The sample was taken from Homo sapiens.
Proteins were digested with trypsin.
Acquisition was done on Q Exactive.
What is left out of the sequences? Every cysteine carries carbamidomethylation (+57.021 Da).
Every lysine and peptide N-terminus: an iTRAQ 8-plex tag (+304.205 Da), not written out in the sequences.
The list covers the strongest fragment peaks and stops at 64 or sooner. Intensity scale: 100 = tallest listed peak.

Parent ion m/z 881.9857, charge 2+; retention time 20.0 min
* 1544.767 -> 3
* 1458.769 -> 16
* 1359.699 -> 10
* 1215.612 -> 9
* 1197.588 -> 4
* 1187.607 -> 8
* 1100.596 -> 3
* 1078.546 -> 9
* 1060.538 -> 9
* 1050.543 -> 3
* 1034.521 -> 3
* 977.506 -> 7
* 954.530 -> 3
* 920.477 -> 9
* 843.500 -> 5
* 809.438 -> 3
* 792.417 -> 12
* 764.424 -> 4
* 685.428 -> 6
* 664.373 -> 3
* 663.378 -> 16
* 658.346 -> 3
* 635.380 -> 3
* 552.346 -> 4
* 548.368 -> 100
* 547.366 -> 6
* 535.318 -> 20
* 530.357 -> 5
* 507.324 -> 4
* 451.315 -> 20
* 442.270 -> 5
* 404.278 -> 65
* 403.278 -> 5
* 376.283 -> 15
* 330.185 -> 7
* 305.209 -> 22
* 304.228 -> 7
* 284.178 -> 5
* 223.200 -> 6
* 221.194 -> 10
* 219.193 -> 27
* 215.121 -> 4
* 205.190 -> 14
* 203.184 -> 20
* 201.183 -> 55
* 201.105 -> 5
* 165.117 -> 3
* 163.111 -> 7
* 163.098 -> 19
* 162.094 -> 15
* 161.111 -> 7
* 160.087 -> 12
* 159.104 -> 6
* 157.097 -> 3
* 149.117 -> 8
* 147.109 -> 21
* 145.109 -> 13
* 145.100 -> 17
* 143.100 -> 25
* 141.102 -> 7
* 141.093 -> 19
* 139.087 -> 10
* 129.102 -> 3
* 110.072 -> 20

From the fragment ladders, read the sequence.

A precursor at m/z 881.9857 with charge 2+ means a neutral mass of 1761.957 Da.

Start at 19.018 (water plus a proton) and follow the y series from the C-terminus:
y1 451.315: +432.297 = K(+304.21)
y2 548.368: +97.053 = P
y3 685.428: +137.060 = H
y5 843.500: +158.072 = a gap that may be A + S, or G + T (this step gives no order)
y7 1100.596: +257.096 = a gap that may be C(+57.02) + P, or E + Q (this step gives no order)
y9 1359.699: +259.103 = a gap that may be C(+57.02) + V, or M + Q (this step gives no order)
Difference between MH+ and the last y ion: 403.27 = V with the terminal +304.21

b ions, from the N-terminus, starting at a proton (1.007):
b1 404.278: +403.271 = V with the terminal +304.21
b2 535.318: +131.040 = M
b3 663.378: +128.060 = Q
b4 792.417: +129.039 = E
b5 920.477: +128.060 = Q
b6 977.506: +57.029 = G
b7 1078.546: +101.040 = T
b8 1215.612: +137.066 = H
From the end of the b ladder to the whole peptide (MH+, less water): 529.34 = a gap that may be K(+304.21) + P (this step gives no order)

The matched peptide is VMQEQGTHPK, calculated mass 1761.966 Da.

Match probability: 0.99
Ions assigned: {"548.37": "y2", "404.28": "b1", "305.21": "whole tag", "451.32": "y1", "110.07": "H immonium", "535.32": "b2", "663.38": "b3", "376.28": "a1", "792.42": "b4", "1359.70": "y9", "920.48": "b5", "1078.55": "b7", "1060.54": "b7-18", "1215.61": "b8", "1187.61": "a8", "977.51": "b6", "685.43": "y3", "843.50": "y5", "530.36": "y2-18", "764.42": "a4", "507.32": "a2", "1197.59": "b8-18", "954.53": "y6-17", "1100.60": "y7", "635.38": "a3"}